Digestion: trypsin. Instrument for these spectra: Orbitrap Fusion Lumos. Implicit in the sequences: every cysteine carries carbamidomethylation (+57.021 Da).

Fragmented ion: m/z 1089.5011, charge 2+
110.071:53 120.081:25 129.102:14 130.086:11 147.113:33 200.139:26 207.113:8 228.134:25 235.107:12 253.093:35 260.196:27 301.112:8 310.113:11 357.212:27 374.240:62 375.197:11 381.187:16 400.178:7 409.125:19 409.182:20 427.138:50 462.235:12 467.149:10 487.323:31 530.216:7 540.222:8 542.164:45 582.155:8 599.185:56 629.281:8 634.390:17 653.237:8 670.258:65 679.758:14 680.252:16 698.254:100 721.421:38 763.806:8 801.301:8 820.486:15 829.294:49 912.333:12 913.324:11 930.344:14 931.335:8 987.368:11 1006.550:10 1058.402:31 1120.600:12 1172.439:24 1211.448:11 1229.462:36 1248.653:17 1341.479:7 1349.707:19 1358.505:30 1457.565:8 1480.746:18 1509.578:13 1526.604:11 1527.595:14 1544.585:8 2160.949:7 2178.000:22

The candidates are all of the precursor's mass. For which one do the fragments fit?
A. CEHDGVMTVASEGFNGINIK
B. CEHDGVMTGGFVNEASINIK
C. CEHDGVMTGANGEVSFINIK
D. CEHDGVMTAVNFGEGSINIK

(C)
b and y ions matched to peaks: 13 for A, 14 for B, 25 for C and 13 for D.

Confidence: 0.99
Identified fragments: {"147.11": "y1", "260.20": "y2", "374.24": "y3", "487.32": "y4", "634.39": "y5", "721.42": "y6", "820.49": "y7", "1006.55": "y9", "1120.60": "y10", "1248.65": "y12", "1349.71": "y13", "1480.75": "y14", "427.14": "b3", "542.16": "b4", "599.19": "b5", "698.25": "b6", "829.29": "b7", "930.34": "b8", "987.37": "b9", "1058.40": "b10", "1172.44": "b11", "1229.46": "b12", "1358.51": "b13", "679.76": "b13++", "1457.57": "b14", "129.10": "y1-H2O", "130.09": "y1-NH3", "357.21": "y3-NH3", "409.13": "b3-H2O", "912.33": "b8-H2O", "1211.45": "b12-H2O", "1341.48": "b13-NH3", "1526.60": "b15-H2O", "1527.60": "b15-NH3", "763.81": "b15-H2O++", "670.26": "a6", "801.30": "a7", "2178.00": "p", "200.14": "int. IN-CO", "207.11": "int. SF-CO", "228.13": "int. IN", "235.11": "int. SF", "253.09": "int. HD", "301.11": "int. NGE", "310.11": "int. HDG", "409.18": "int. HDGV", "462.24": "int. SFIN", "110.07": "H immonium", "120.08": "F immonium"}